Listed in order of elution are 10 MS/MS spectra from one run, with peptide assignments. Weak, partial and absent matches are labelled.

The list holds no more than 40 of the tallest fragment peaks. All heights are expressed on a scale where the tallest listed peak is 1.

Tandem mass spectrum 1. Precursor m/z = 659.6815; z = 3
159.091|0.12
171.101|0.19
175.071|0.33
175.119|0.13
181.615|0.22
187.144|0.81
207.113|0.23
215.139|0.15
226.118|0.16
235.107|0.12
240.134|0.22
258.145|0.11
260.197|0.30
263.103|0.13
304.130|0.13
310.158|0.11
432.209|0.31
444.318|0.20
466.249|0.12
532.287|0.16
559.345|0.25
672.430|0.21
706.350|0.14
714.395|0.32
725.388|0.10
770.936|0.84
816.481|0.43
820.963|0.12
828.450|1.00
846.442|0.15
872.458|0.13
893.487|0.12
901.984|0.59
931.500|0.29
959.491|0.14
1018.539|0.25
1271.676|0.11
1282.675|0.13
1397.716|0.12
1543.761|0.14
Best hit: SSFDIRPGVSDGSLDALIK
Confidence: 99%
Chemical formula: C86H141N23O30
Mass error: +0.6 ppm
Matched intensity: 74%
Bond coverage: 13 of 18
Residues the ladder does not order: P7-V9, G12-S13, I18-K19
Fragment ions:
159.091|0.12 [n/a]
171.101|0.19 [n/a]
175.071|0.33 [b2]
175.119|0.13 [n/a]
181.615|0.22 [n/a]
187.144|0.81 [y3++]
207.113|0.23 [internal SF-CO]
215.139|0.15 [n/a]
226.118|0.16 [n/a]
235.107|0.12 [internal SF]
240.134|0.22 [internal GSL-H2O]
258.145|0.11 [internal GSL]
260.197|0.30 [y2]
263.103|0.13 [internal FD]
304.130|0.13 [b3-H2O]
310.158|0.11 [n/a]
432.209|0.31 [n/a]
444.318|0.20 [y4]
466.249|0.12 [n/a]
532.287|0.16 [internal FDIR]
559.345|0.25 [y5]
672.430|0.21 [y6]
706.350|0.14 [b6]
714.395|0.32 [y14++]
725.388|0.10 [n/a]
770.936|0.84 [y15++]
816.481|0.43 [y8]
820.963|0.12 [n/a]
828.450|1.00 [y16++]
846.442|0.15 [n/a]
872.458|0.13 [n/a]
893.487|0.12 [n/a]
901.984|0.59 [y17++]
931.500|0.29 [y9]
959.491|0.14 [b9]
1018.539|0.25 [y10]
1271.676|0.11 [y13]
1282.675|0.13 [n/a]
1397.716|0.12 [n/a]
1543.761|0.14 [n/a]

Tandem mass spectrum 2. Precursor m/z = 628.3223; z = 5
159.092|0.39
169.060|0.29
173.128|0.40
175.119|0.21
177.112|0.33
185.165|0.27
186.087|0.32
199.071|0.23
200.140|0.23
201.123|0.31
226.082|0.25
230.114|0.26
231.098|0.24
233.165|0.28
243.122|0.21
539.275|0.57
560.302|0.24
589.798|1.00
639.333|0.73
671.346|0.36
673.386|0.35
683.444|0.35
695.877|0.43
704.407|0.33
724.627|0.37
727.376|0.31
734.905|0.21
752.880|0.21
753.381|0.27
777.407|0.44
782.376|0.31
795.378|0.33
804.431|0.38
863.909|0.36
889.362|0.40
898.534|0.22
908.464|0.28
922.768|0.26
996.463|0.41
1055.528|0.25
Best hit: ENPATNWRSKDTAIYLVTSWASRGGTQK
Confidence: 60%
Alternatives: something else (prob. 40%)
Fragment ions:
159.092|0.39 [immonium W]
169.060|0.29 [n/a]
173.128|0.40 [n/a]
175.119|0.21 [n/a]
177.112|0.33 [n/a]
185.165|0.27 [n/a]
186.087|0.32 [n/a]
199.071|0.23 [n/a]
200.140|0.23 [n/a]
201.123|0.31 [n/a]
226.082|0.25 [b2-H2O]
230.114|0.26 [n/a]
231.098|0.24 [n/a]
233.165|0.28 [n/a]
243.122|0.21 [n/a]
539.275|0.57 [y10++]
560.302|0.24 [n/a]
589.798|1.00 [y11++]
639.333|0.73 [y12++]
671.346|0.36 [n/a]
673.386|0.35 [n/a]
683.444|0.35 [n/a]
695.877|0.43 [y13++]
704.407|0.33 [n/a]
724.627|0.37 [n/a]
727.376|0.31 [n/a]
734.905|0.21 [n/a]
752.880|0.21 [n/a]
753.381|0.27 [n/a]
777.407|0.44 [y14++]
782.376|0.31 [n/a]
795.378|0.33 [n/a]
804.431|0.38 [y8]
863.909|0.36 [n/a]
889.362|0.40 [n/a]
898.534|0.22 [n/a]
908.464|0.28 [n/a]
922.768|0.26 [n/a]
996.463|0.41 [n/a]
1055.528|0.25 [n/a]

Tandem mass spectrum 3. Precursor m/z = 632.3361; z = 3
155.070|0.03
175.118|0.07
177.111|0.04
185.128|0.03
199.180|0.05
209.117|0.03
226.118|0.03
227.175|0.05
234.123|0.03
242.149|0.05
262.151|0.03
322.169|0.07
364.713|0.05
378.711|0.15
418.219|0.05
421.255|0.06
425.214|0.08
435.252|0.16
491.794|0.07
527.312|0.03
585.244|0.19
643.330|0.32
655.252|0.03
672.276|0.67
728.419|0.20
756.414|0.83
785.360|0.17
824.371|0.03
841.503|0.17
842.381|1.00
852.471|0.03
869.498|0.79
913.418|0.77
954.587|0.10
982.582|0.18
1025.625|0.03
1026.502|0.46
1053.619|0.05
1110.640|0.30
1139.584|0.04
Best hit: NFRPQIIIAGISC(cam)YSR
Confidence: 99%
Chemical formula: C84H135N25O23S
Mass error: -1.0 ppm
Matched intensity: 97%
Bond coverage: 12 of 15
Residues the ladder does not order: N1-R3, P4-Q5
Fragment ions:
155.070|0.03 [n/a]
175.118|0.07 [y1]
177.111|0.04 [n/a]
185.128|0.03 [internal IA]
199.180|0.05 [internal II-CO]
209.117|0.03 [n/a]
226.118|0.03 [internal PQ]
227.175|0.05 [internal II]
234.123|0.03 [a2]
242.149|0.05 [internal QI]
262.151|0.03 [y2]
322.169|0.07 [b5++]
364.713|0.05 [n/a]
378.711|0.15 [b6++]
418.219|0.05 [b3]
421.255|0.06 [n/a]
425.214|0.08 [y3]
435.252|0.16 [b7++]
491.794|0.07 [b8++]
527.312|0.03 [b9++]
585.244|0.19 [y4]
643.330|0.32 [b5]
655.252|0.03 [y5-NH3]
672.276|0.67 [y5]
728.419|0.20 [a6]
756.414|0.83 [b6]
785.360|0.17 [y6]
824.371|0.03 [y7-H2O]
841.503|0.17 [a7]
842.381|1.00 [y7]
852.471|0.03 [b7-NH3]
869.498|0.79 [b7]
913.418|0.77 [y8]
954.587|0.10 [a8]
982.582|0.18 [b8]
1025.625|0.03 [a9]
1026.502|0.46 [y9]
1053.619|0.05 [b9]
1110.640|0.30 [b10]
1139.584|0.04 [y10]

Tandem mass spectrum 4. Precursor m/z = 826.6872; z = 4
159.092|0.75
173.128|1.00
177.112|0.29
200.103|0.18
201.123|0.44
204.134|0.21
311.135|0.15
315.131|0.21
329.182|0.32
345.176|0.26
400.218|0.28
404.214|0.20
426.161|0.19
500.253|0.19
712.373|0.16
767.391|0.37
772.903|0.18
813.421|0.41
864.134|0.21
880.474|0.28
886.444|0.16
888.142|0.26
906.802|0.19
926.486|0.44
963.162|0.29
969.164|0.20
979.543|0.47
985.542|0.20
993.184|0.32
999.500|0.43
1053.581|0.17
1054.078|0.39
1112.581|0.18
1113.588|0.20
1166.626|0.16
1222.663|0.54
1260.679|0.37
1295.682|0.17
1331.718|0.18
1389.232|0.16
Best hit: SLQAQDAAGDQLHIALGTYKGSVVIYSLAEGK
Confidence: 90%
Chemical formula: C146H235N39O48
Mass error: +1.5 ppm
Matched intensity: 45%
Bond coverage: 11 of 31
Residues the ladder does not order: S1-L2, Q5-A7, A8-L12, H13-K20, G21-V23, Y26-L28, A29-E30, G31-K32
Fragment ions:
159.092|0.75 [n/a]
173.128|1.00 [a2]
177.112|0.29 [n/a]
200.103|0.18 [internal QA]
201.123|0.44 [b2]
204.134|0.21 [y2]
311.135|0.15 [n/a]
315.131|0.21 [internal AQD]
329.182|0.32 [b3]
345.176|0.26 [n/a]
400.218|0.28 [b4]
404.214|0.20 [y4]
426.161|0.19 [n/a]
500.253|0.19 [n/a]
712.373|0.16 [n/a]
767.391|0.37 [y7]
772.903|0.18 [n/a]
813.421|0.41 [n/a]
864.134|0.21 [y25+++]
880.474|0.28 [y8]
886.444|0.16 [n/a]
888.142|0.26 [n/a]
906.802|0.19 [n/a]
926.486|0.44 [n/a]
963.162|0.29 [n/a]
969.164|0.20 [n/a]
979.543|0.47 [y9]
985.542|0.20 [n/a]
993.184|0.32 [n/a]
999.500|0.43 [n/a]
1053.581|0.17 [y20++]
1054.078|0.39 [y20++ 13C]
1112.581|0.18 [n/a]
1113.588|0.20 [n/a]
1166.626|0.16 [n/a]
1222.663|0.54 [y12]
1260.679|0.37 [n/a]
1295.682|0.17 [n/a]
1331.718|0.18 [n/a]
1389.232|0.16 [n/a]

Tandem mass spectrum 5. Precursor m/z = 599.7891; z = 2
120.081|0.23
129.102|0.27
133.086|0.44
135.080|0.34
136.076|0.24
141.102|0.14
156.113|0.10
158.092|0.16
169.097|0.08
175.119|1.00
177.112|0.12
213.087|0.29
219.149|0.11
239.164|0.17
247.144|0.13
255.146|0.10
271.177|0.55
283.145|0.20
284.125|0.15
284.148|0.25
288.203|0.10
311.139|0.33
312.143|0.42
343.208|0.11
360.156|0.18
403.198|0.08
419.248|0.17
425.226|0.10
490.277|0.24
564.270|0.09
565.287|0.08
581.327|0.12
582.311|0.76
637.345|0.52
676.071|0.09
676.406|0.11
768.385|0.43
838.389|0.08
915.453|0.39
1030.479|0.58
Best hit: APDFMFFAPR
Confidence: 99%
Chemical formula: C58H79N13O13S
Mass error: -0.4 ppm
Matched intensity: 47%
Bond coverage: 8 of 9
Residues the ladder does not order: A8-P9
Fragment ions:
120.081|0.23 [immonium F]
129.102|0.27 [n/a]
133.086|0.44 [n/a]
135.080|0.34 [n/a]
136.076|0.24 [n/a]
141.102|0.14 [a2]
156.113|0.10 [n/a]
158.092|0.16 [y1-NH3]
169.097|0.08 [b2]
175.119|1.00 [y1]
177.112|0.12 [n/a]
213.087|0.29 [internal PD]
219.149|0.11 [n/a]
239.164|0.17 [n/a]
247.144|0.13 [n/a]
255.146|0.10 [y2-NH3]
271.177|0.55 [n/a]
283.145|0.20 [n/a]
284.125|0.15 [b3]
284.148|0.25 [n/a]
288.203|0.10 [n/a]
311.139|0.33 [n/a]
312.143|0.42 [n/a]
343.208|0.11 [y3]
360.156|0.18 [internal PDF]
403.198|0.08 [n/a]
419.248|0.17 [n/a]
425.226|0.10 [n/a]
490.277|0.24 [y4]
564.270|0.09 [y9++]
565.287|0.08 [n/a]
581.327|0.12 [n/a]
582.311|0.76 [n/a]
637.345|0.52 [y5]
676.071|0.09 [n/a]
676.406|0.11 [n/a]
768.385|0.43 [y6]
838.389|0.08 [n/a]
915.453|0.39 [y7]
1030.479|0.58 [y8]

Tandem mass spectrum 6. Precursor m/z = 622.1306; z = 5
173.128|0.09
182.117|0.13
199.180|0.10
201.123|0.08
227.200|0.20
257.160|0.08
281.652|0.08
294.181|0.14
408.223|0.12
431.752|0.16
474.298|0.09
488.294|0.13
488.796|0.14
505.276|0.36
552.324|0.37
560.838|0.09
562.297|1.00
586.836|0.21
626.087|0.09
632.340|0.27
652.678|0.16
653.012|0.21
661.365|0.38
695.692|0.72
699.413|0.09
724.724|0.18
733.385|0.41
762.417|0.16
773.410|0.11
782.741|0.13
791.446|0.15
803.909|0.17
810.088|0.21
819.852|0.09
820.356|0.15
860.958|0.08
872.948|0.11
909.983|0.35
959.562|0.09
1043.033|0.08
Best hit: KLRQAHQIQC(cam)VEDLVHEIFTVGPNFK
Confidence: 99%
Chemical formula: C139H220N40O39S
Mass error: -0.5 ppm
Matched intensity: 71%
Bond coverage: 16 of 25
Residues the ladder does not order: K1-Q7, E12-D13, L14-V15, F25-K26
Fragment ions:
173.128|0.09 [internal TV-CO]
182.117|0.13 [n/a]
199.180|0.10 [n/a]
201.123|0.08 [internal TV]
227.200|0.20 [n/a]
257.160|0.08 [n/a]
281.652|0.08 [y5++]
294.181|0.14 [y2]
408.223|0.12 [y3]
431.752|0.16 [b7++]
474.298|0.09 [n/a]
488.294|0.13 [b8++]
488.796|0.14 [b8++ 13C]
505.276|0.36 [y4]
552.324|0.37 [b9++]
560.838|0.09 [n/a]
562.297|1.00 [y5]
586.836|0.21 [n/a]
626.087|0.09 [n/a]
632.340|0.27 [b10++]
652.678|0.16 [b16+++]
653.012|0.21 [b16+++ 13C]
661.365|0.38 [y6]
695.692|0.72 [b17+++]
699.413|0.09 [n/a]
724.724|0.18 [n/a]
733.385|0.41 [b18+++]
762.417|0.16 [y7]
773.410|0.11 [n/a]
782.741|0.13 [n/a]
791.446|0.15 [n/a]
803.909|0.17 [b13++]
810.088|0.21 [n/a]
819.852|0.09 [n/a]
820.356|0.15 [n/a]
860.958|0.08 [n/a]
872.948|0.11 [y15++]
909.983|0.35 [b15++]
959.562|0.09 [n/a]
1043.033|0.08 [b17++]

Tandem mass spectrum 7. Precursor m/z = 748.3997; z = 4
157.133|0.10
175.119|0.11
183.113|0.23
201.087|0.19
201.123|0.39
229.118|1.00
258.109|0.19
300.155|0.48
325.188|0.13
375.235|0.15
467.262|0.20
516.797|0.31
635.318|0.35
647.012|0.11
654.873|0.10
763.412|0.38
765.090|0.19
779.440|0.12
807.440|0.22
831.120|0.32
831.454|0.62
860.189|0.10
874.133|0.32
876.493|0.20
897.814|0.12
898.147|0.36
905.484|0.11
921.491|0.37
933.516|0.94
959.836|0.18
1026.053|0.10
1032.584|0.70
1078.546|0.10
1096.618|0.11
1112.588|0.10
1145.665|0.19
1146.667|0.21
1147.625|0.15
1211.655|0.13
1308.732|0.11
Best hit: LDAAEAQQLLRIC(cam)AEYIVGLKMETVR
Confidence: 99%
Chemical formula: C130H220N36O40S2
Mass error: -1.1 ppm
Matched intensity: 84%
Bond coverage: 16 of 25
Residues the ladder does not order: Q7-L9, L10-E15, M22-E23, T24-V25
Fragment ions:
157.133|0.10 [n/a]
175.119|0.11 [y1]
183.113|0.23 [n/a]
201.087|0.19 [internal AE]
201.123|0.39 [a2]
229.118|1.00 [b2]
258.109|0.19 [internal DAA]
300.155|0.48 [b3]
325.188|0.13 [n/a]
375.235|0.15 [y3]
467.262|0.20 [y8++]
516.797|0.31 [y9++]
635.318|0.35 [y5]
647.012|0.11 [n/a]
654.873|0.10 [y11++]
763.412|0.38 [y6]
765.090|0.19 [n/a]
779.440|0.12 [n/a]
807.440|0.22 [y20+++]
831.120|0.32 [y21+++]
831.454|0.62 [y21+++ 13C]
860.189|0.10 [n/a]
874.133|0.32 [y22+++]
876.493|0.20 [y7]
897.814|0.12 [y23+++]
898.147|0.36 [y23+++ 13C]
905.484|0.11 [n/a]
921.491|0.37 [y24+++]
933.516|0.94 [y8]
959.836|0.18 [y25+++]
1026.053|0.10 [y17++]
1032.584|0.70 [y9]
1078.546|0.10 [n/a]
1096.618|0.11 [n/a]
1112.588|0.10 [n/a]
1145.665|0.19 [y10]
1146.667|0.21 [y10 13C]
1147.625|0.15 [n/a]
1211.655|0.13 [n/a]
1308.732|0.11 [y11]

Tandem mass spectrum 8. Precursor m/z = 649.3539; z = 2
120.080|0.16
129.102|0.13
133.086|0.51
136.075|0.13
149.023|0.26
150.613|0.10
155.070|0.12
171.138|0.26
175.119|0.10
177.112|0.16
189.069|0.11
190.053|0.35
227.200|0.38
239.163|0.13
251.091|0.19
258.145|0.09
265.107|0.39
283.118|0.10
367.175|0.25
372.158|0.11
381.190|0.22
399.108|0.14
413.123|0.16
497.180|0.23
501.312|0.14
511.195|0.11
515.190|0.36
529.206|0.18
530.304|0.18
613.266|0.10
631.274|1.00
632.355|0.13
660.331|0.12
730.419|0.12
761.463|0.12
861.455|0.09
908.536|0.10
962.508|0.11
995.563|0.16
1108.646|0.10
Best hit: (ac)-M(ox)ISFLFIVNR
Confidence: 99%
Chemical formula: C61H96N14O15S
Mass error: +2.5 ppm
Matched intensity: 17%
Bond coverage: 6 of 9
Residues the ladder does not order: L5-F6, I7-N9
Fragment ions:
120.080|0.16 [immonium F]
129.102|0.13 [n/a]
133.086|0.51 [n/a]
136.075|0.13 [n/a]
149.023|0.26 [n/a]
150.613|0.10 [n/a]
155.070|0.12 [n/a]
171.138|0.26 [n/a]
175.119|0.10 [y1]
177.112|0.16 [n/a]
189.069|0.11 [n/a]
190.053|0.35 [b1]
227.200|0.38 [n/a]
239.163|0.13 [n/a]
251.091|0.19 [n/a]
258.145|0.09 [n/a]
265.107|0.39 [n/a]
283.118|0.10 [n/a]
367.175|0.25 [n/a]
372.158|0.11 [b3-H2O]
381.190|0.22 [n/a]
399.108|0.14 [n/a]
413.123|0.16 [n/a]
497.180|0.23 [n/a]
501.312|0.14 [y4]
511.195|0.11 [n/a]
515.190|0.36 [n/a]
529.206|0.18 [n/a]
530.304|0.18 [n/a]
613.266|0.10 [n/a]
631.274|1.00 [n/a]
632.355|0.13 [n/a]
660.331|0.12 [n/a]
730.419|0.12 [n/a]
761.463|0.12 [y6]
861.455|0.09 [n/a]
908.536|0.10 [y7]
962.508|0.11 [n/a]
995.563|0.16 [y8]
1108.646|0.10 [y9]
Probable co-eluting peptide: GMLAYAYNVTMSLIQNR/3 at m/z 648.99, with b2 189.07, y4 530.30, y6 730.42, y7 861.46, y8 962.51

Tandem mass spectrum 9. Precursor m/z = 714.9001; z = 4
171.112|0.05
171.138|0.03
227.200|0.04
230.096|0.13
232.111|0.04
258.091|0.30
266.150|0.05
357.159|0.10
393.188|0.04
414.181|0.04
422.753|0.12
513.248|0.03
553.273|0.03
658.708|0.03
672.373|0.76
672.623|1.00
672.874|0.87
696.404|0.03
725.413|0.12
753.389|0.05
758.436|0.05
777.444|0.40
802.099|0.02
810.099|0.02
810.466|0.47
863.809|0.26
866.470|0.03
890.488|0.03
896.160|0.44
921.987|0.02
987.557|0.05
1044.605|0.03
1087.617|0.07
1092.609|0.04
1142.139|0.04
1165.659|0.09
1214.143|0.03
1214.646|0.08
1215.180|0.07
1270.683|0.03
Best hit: AVPC(cam)VGVSIGVERIFSVLEARAAASGLK
Confidence: 90%
Chemical formula: C126H214N36O37S
Mass error: +0.8 ppm
Matched intensity: 82%
Bond coverage: 11 of 27
Residues the ladder does not order: A1-V2, G10-E19, A20-S25, L27-K28
Fragment ions:
171.112|0.05 [b2]
171.138|0.03 [n/a]
227.200|0.04 [n/a]
230.096|0.13 [n/a]
232.111|0.04 [n/a]
258.091|0.30 [n/a]
266.150|0.05 [n/a]
357.159|0.10 [internal VPC(cam)]
393.188|0.04 [n/a]
414.181|0.04 [internal PC(cam)VG]
422.753|0.12 [y9++]
513.248|0.03 [internal PC(cam)VGV]
553.273|0.03 [n/a]
658.708|0.03 [y19+++]
672.373|0.76 [y26++++]
672.623|1.00 [y26++++ 13C]
672.874|0.87 [y26++++ 13C2]
696.404|0.03 [y20+++]
725.413|0.12 [y21+++]
753.389|0.05 [n/a]
758.436|0.05 [y22+++]
777.444|0.40 [y23+++]
802.099|0.02 [n/a]
810.099|0.02 [n/a]
810.466|0.47 [y24+++]
863.809|0.26 [y25+++]
866.470|0.03 [b26+++]
890.488|0.03 [n/a]
896.160|0.44 [y26+++]
921.987|0.02 [n/a]
987.557|0.05 [y19++]
1044.605|0.03 [n/a]
1087.617|0.07 [y21++]
1092.609|0.04 [n/a]
1142.139|0.04 [n/a]
1165.659|0.09 [y23++]
1214.143|0.03 [n/a]
1214.646|0.08 [n/a]
1215.180|0.07 [n/a]
1270.683|0.03 [b25++]

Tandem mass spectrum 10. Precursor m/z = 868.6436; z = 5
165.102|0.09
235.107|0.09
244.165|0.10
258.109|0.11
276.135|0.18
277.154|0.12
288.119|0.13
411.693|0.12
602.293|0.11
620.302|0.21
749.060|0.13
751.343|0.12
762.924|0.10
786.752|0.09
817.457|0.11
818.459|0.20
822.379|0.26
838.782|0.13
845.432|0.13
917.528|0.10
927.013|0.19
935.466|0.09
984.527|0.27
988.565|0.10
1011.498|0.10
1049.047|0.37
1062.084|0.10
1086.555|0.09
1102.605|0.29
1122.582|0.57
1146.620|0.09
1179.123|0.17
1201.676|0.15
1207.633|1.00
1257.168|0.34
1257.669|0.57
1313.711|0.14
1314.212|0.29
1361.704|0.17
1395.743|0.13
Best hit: FQSSAVMALQEASEAYLVGLFEDTNLC(cam)AIHAKRVTIMPK
Confidence: 90%
Chemical formula: C192H308N50O58S3
Mass error: -0.8 ppm
Matched intensity: 70%
Bond coverage: 15 of 38
Residues the ladder does not order: F1-Q2, S3-V6, Q10-Y16, T24-L26, C27-M37, P38-K39
Fragment ions:
165.102|0.09 [n/a]
235.107|0.09 [internal AY]
244.165|0.10 [y2]
258.109|0.11 [internal QE]
276.135|0.18 [b2]
277.154|0.12 [internal YL]
288.119|0.13 [internal EAS]
411.693|0.12 [n/a]
602.293|0.11 [b6-H2O]
620.302|0.21 [b6]
749.060|0.13 [n/a]
751.343|0.12 [b7]
762.924|0.10 [y13++]
786.752|0.09 [n/a]
817.457|0.11 [n/a]
818.459|0.20 [n/a]
822.379|0.26 [b8]
838.782|0.13 [n/a]
845.432|0.13 [n/a]
917.528|0.10 [n/a]
927.013|0.19 [y16++]
935.466|0.09 [b9]
984.527|0.27 [y17++]
988.565|0.10 [n/a]
1011.498|0.10 [n/a]
1049.047|0.37 [y18++]
1062.084|0.10 [n/a]
1086.555|0.09 [n/a]
1102.605|0.29 [n/a]
1122.582|0.57 [y19++]
1146.620|0.09 [n/a]
1179.123|0.17 [y20++]
1201.676|0.15 [n/a]
1207.633|1.00 [y21++]
1257.168|0.34 [y22++]
1257.669|0.57 [y22++ 13C]
1313.711|0.14 [y23++]
1314.212|0.29 [y23++ 13C]
1361.704|0.17 [n/a]
1395.743|0.13 [n/a]
Probable co-eluting peptide: VHPALADLLTDVC(cam)VNAVLTIASADK/3 at m/z 869.47, with b8 817.46, y8 818.46, y9 917.53, y10 988.57, y11 1102.61, b11 1146.62, y12 1201.68, y13 1361.70

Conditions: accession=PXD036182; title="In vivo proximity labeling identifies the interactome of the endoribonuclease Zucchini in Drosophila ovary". Sample from Drosophila melanogaster. Ovaries lysed in SDS, acetone precipitated, urea denatured, reduced, alkylated, trypsin digested; biotinylated peptides enriched on streptavidin beads and eluted with acetonitrile/TFA; label-free LC-MS/MS on Orbitrap Eclipse. Experimental condition: material: ovary; extract: streptavidin-enriched biotinylated peptides. The sample was digested using trypsin. Instrument and fragmentation method: Orbitrap Eclipse, HCD.